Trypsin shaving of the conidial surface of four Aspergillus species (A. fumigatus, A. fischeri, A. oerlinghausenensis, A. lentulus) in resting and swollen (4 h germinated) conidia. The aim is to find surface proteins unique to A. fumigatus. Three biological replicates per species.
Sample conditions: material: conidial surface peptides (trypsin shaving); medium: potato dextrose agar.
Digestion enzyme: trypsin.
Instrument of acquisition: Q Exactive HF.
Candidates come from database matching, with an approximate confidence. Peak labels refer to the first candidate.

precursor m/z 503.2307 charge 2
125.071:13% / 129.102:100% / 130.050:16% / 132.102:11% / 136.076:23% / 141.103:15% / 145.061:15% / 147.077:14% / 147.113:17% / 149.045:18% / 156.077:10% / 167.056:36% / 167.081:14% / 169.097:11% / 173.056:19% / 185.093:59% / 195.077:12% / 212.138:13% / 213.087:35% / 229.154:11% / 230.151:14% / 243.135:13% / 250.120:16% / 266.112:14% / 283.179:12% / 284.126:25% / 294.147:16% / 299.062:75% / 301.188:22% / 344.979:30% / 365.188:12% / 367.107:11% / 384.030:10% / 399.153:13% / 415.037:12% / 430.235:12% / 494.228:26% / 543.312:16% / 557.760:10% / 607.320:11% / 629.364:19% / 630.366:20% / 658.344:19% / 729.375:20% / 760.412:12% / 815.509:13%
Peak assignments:
- y1-H2O, 129.102
- y1, 147.113
- a2, 185.093
- b2-H2O, 195.077
- b2, 213.087
- y2-CH4SO, 230.151
- b3-H2O, 266.112
- b3, 284.126
- y2, 294.147
- y3-CH4SO, 301.188
- y3, 365.188
- b4, 399.153
- y4-CH4SO, 430.235
- y4, 494.228
- y5-CH4SO, 543.312
- y5, 607.320
- y6-CH4SO, 658.344
Call: DPADIEAM(ox)K (0.99)
Modified residues: oxidation on M8
Elemental formula: C41H68N10O17S
Calculated monoisotopic mass: 1004.4485 Da
Measured neutral mass: 1004.447 Da
Cleavage: one end was not made by the enzyme
Order not shown by the fragments: D1-P2